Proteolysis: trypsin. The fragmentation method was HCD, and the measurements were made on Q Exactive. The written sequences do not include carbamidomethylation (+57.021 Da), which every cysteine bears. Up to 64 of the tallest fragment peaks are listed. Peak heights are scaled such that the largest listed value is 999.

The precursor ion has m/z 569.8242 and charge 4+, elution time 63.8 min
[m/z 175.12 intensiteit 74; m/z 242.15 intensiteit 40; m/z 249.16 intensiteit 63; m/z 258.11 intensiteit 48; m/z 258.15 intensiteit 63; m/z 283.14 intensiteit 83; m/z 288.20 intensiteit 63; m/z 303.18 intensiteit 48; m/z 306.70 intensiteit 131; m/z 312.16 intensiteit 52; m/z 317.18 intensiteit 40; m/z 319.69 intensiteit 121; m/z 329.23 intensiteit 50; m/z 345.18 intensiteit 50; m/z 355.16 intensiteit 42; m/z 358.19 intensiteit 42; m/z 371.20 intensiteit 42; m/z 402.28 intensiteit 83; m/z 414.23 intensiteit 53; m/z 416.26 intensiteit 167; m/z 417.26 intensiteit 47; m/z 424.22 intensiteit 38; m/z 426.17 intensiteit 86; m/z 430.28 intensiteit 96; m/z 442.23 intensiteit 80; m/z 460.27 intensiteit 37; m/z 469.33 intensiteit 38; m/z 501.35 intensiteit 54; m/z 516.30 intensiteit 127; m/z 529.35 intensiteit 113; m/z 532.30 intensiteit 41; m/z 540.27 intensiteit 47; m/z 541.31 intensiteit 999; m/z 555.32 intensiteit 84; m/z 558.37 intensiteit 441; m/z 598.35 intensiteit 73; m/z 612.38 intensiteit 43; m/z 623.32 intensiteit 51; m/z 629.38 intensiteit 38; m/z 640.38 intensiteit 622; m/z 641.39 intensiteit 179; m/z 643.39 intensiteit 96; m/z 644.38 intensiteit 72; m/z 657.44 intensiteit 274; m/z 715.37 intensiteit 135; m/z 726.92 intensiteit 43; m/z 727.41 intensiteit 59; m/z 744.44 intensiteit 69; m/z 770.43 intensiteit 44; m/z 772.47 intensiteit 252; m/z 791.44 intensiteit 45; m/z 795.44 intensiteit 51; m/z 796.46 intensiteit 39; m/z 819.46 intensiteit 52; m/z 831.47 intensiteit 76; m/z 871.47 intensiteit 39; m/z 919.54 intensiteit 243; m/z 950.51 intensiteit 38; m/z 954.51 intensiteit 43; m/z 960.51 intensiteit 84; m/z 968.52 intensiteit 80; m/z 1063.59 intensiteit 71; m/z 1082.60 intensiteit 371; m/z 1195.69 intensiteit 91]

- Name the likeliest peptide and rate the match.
  GIRVDVPSSGLIYFDVGVVRK
Chance of being right: 99%

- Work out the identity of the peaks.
  SGL internal at 258.15, y6^2+ at 329.23, SSGL internal at 345.18, RVD internal at 371.20, y3 at 402.28, IYF internal at 424.22, YFD internal at 426.17, PSSGL internal at 442.23, y8^2+ at 460.27, y4 at 501.35, b11-H2O^2+ at 532.30, b5 at 541.31, PSSGLI internal at 555.32, y5 at 558.37, y10^2+ at 598.35, a6 at 612.38, b6 at 640.38, y6 at 657.44, y13^2+ at 726.92, y13^2+ 13C at 727.41, y14^2+ at 770.43, y7 at 772.47, y8 at 919.54, b10-H2O at 950.51, b10 at 968.52, b11-H2O at 1063.59, y9 at 1082.60, y10 at 1195.69

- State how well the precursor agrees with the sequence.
  -0.5 ppm, based on a calculated m/z of 569.8245.